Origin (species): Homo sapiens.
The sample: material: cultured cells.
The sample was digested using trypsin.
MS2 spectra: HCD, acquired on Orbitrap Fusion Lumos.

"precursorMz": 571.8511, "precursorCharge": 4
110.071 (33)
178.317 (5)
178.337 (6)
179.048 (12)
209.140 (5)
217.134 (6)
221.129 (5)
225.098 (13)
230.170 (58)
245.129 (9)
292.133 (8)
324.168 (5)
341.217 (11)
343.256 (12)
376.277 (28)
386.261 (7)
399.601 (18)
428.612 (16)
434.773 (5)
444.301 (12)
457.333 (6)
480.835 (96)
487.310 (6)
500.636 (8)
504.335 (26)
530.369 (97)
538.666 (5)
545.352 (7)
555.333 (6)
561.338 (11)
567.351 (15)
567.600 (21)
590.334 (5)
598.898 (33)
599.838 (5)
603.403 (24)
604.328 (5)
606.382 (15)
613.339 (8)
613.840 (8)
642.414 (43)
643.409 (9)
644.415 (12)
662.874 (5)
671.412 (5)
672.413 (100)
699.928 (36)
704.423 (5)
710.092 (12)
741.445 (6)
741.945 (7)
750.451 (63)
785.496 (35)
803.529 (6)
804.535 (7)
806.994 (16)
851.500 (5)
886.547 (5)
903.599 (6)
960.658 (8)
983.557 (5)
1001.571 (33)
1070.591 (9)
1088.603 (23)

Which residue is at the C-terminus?
Lysine, written K.

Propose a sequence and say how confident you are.
(+229.16)-LTEVLTDSHVK(+229.16)VQK(+229.16)
Est. probability: 99%

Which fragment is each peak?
{"110.071": "immonium H", "225.098": "internal-SH", "230.170": "tag ion", "324.168": "internal-SHV", "343.256": "b1", "376.277": "y1", "399.601": "y6(3+)", "428.612": "y7(3+)", "444.301": "b2", "457.333": "internal-VK(+229.16)", "480.835": "y4(2+)", "487.310": "y2-17", "500.636": "y9(3+)", "504.335": "y2", "530.369": "y5(2+)", "545.352": "a3", "555.333": "b3-18", "561.338": "b11(3+)", "567.351": "p-18(4+)", "567.600": "p-17(4+)", "598.898": "y6(2+)", "603.403": "y3", "604.328": "b9-18(2+)", "613.339": "b9(2+)", "613.840": "b9(2+) M+1", "642.414": "y7(2+)", "644.415": "a4", "662.874": "b10(2+)", "672.413": "b4", "699.928": "y8(2+)", "741.445": "y9-18(2+)", "741.945": "y9-17(2+)", "750.451": "y9(2+)", "785.496": "b5", "806.994": "y10(2+)", "886.547": "b6", "960.658": "y4", "983.557": "b7-18", "1001.571": "b7", "1070.591": "b8-18", "1088.603": "b8"}

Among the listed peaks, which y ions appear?
y1, y2, y3, y4, y5, y6, y7, y8, y9 and y10.

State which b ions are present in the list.
b1, b2, b4, b5, b6, b7, b8, b9, b10 and b11.